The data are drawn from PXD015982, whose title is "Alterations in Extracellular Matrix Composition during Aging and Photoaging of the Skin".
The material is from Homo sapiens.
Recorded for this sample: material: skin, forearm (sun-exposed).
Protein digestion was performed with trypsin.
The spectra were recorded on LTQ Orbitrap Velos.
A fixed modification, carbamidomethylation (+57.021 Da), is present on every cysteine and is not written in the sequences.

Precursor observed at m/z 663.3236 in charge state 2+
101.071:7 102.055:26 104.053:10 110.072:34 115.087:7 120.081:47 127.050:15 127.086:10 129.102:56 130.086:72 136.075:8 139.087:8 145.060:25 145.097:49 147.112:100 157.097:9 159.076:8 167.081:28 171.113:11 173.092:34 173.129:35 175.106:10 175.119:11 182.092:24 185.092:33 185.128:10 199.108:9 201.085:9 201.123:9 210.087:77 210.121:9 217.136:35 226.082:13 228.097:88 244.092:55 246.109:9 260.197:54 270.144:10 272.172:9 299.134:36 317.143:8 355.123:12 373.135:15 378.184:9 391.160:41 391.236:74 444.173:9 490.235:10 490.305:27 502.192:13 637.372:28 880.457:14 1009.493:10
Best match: (+43.01)-TTAENEFVMLK (strong, 90%)
Calculated monoisotopic mass: 1324.6333 Da
Precursor mass error: -0.5 ppm
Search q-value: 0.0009
Source protein: Keratin, type II cytoskeletal 5 (KRT5, P13647)
Location: 266-276
Taxon: Homo sapiens
Neutral mass: 1324.633 Da
Labelled peaks:
147.112 → y1
260.197 → y2
391.236 → y3
490.305 → y4
637.372 → y5
880.457 → y7
1009.493 → y8
145.060 → b1
246.109 → b2
317.143 → b3
129.102 → y1-H2O
130.086 → y1-NH3
228.097 → b2-H2O
299.134 → b3-H2O
145.097 → TA-CO internal
173.092 → TA internal
201.085 → AE internal
226.082 → EN-H2O internal
244.092 → EN internal
355.123 → ENE-H2O internal
373.135 → ENE internal
378.184 → FVM internal
391.160 → NEF internal
444.173 → AENE internal
102.055 → imm(E)
104.053 → imm(M)
120.081 → imm(F)